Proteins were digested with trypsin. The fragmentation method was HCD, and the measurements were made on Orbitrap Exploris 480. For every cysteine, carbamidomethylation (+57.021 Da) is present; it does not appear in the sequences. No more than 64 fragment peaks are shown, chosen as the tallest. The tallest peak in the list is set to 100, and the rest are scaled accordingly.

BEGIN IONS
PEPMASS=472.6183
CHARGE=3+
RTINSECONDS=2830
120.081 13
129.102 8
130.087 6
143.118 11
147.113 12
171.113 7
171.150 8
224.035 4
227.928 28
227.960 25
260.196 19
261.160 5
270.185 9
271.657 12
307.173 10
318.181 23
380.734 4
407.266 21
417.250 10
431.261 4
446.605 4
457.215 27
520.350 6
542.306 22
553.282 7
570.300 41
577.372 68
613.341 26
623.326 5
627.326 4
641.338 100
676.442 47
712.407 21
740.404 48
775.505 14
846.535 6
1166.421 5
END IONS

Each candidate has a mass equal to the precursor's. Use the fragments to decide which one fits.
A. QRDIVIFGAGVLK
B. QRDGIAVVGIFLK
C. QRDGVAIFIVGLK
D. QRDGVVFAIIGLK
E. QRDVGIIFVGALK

QRDGIAVVGIFLK, labeled B. b and y ions that find a matching peak: 2 for A, 12 for B, 6 for C, 3 for D and 2 for E.

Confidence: 0.99
Fragment matches:
ion	m/z
b6	641.338
y5	577.372
b7	740.404
y6	676.442
b5	570.300
b4	457.215
a6	613.341
GIF internal	318.181
a5	542.306
y3	407.266
a7	712.407
y2	260.196
y7	775.505
Imm-F	120.081
y1	147.113
GI-CO internal	143.118
VGIF internal	417.250
y1-H2O	129.102
GI internal	171.113
y4	520.350
y1-NH3	130.087
y8	846.535
b6-H2O	623.326
IF internal	261.160